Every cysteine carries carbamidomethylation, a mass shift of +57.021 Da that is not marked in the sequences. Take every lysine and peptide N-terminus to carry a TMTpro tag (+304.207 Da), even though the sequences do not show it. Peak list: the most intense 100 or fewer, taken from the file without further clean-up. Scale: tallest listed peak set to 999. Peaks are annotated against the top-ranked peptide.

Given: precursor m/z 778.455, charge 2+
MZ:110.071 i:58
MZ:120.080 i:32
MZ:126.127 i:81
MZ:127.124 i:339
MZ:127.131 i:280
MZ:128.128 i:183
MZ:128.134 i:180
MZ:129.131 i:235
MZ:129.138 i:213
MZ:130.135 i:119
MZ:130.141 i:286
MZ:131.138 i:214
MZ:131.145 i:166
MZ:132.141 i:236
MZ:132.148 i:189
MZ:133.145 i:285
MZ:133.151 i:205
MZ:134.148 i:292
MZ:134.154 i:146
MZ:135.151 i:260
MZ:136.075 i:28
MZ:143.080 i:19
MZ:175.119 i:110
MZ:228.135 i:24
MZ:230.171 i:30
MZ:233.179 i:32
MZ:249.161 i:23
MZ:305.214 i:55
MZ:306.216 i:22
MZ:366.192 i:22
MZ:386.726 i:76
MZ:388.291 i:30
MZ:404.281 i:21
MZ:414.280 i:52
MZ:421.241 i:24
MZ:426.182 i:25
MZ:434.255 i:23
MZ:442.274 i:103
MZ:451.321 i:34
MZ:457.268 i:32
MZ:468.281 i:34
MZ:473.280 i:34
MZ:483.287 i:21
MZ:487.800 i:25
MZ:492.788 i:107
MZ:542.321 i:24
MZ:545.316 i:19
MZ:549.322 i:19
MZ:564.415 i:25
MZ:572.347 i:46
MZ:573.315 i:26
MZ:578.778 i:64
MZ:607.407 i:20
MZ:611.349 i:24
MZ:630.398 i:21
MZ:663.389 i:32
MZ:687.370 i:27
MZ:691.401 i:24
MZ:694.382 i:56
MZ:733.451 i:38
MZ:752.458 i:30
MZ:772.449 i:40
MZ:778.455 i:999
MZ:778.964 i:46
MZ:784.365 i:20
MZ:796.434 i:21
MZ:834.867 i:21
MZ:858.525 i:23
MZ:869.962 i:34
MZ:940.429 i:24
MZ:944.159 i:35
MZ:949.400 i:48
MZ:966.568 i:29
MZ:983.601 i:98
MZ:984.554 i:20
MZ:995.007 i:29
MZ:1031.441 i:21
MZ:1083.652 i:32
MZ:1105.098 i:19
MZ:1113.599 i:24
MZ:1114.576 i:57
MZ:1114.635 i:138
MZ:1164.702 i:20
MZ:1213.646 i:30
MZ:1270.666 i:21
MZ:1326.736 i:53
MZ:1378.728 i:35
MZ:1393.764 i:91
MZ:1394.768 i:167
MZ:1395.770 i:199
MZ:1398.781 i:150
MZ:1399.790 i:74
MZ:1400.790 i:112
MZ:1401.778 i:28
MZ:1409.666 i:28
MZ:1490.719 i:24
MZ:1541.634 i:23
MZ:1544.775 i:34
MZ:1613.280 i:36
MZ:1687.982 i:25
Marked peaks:
175.119 → y1+
473.280 → y4+
572.347 → y5+
983.601 → y10+
1114.635 → y11+
442.274 → b1+
573.315 → b2+
687.370 → b4+
457.268 → b6++
984.554 → b7+
492.788 → b7++
1083.652 → b8+
542.321 → b8++
691.401 → b11++
966.568 → b7-H2O+
414.280 → a1+
545.316 → a2+
778.455 → p++
228.135 → internal GGI
110.071 → immonium H
305.214 → whole tag
126.127 → tag reporter
127.124 → tag reporter
127.131 → tag reporter
128.128 → tag reporter
128.134 → tag reporter
129.131 → tag reporter
129.138 → tag reporter
130.135 → tag reporter
130.141 → tag reporter
131.138 → tag reporter
131.145 → tag reporter
132.141 → tag reporter
132.148 → tag reporter
133.145 → tag reporter
133.151 → tag reporter
134.148 → tag reporter
134.154 → tag reporter
135.151 → tag reporter
306.216 → whole tag M+1
778.964 → p++ M+1
Call: HMGGILAVANIR (very high)
Mods: only the fixed ones | Molecular formula: C62[13C]7H119N19[15N]2O17S | Explained intensity: 72% | Backbone bonds with an ion: 7 of 11 | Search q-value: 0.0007 | Protein: Prolyl endopeptidase (PREP, P48147) | Position in protein: 494-505 | Observed mass: 1554.895 Da

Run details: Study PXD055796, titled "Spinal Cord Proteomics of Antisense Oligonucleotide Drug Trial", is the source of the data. The biological material was derived from Homo sapiens. Experimental condition: run type: fraction series; material: spinal cord tissue; extract: high-pH reversed-phase peptide fraction; fraction: 24. The protease used was trypsin. The measurements used Orbitrap Astral as the mass spectrometer and HCD for fragmentation.